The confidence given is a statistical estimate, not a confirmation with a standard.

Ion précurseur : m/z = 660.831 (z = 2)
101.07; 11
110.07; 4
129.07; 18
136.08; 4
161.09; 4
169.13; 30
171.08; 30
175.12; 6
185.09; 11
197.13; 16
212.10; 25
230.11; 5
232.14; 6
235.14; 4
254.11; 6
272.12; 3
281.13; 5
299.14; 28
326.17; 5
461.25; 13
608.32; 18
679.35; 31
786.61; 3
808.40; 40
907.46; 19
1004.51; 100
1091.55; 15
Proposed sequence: GATSPVEAFTQGR 0.99
Modifications: none
Molecular formula: C56H89N17O20
Calculated monoisotopic mass: 1319.6470 Da
Intensity explained: 86%
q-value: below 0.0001
Observed mass: 1319.647 Da
Matched peaks:
  101.07 a2
  129.07 b2
  169.13 int. PV-CO
  175.12 y1
  185.09 int. SP
  197.13 int. PV
  212.10 b3-H2O
  230.11 b3
  232.14 y2
  299.14 b4-H2O
  326.17 int. PVE
  461.25 y4
  608.32 y5
  679.35 y6
  808.40 y7
  907.46 y8
  1004.51 y9
  1091.55 y10

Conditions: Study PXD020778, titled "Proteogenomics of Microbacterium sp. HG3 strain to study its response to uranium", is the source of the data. The specimen is from Microbacterium sp. The sample: strain: HG3. Peptides were generated by digestion with trypsin. Measured on Q Exactive HF.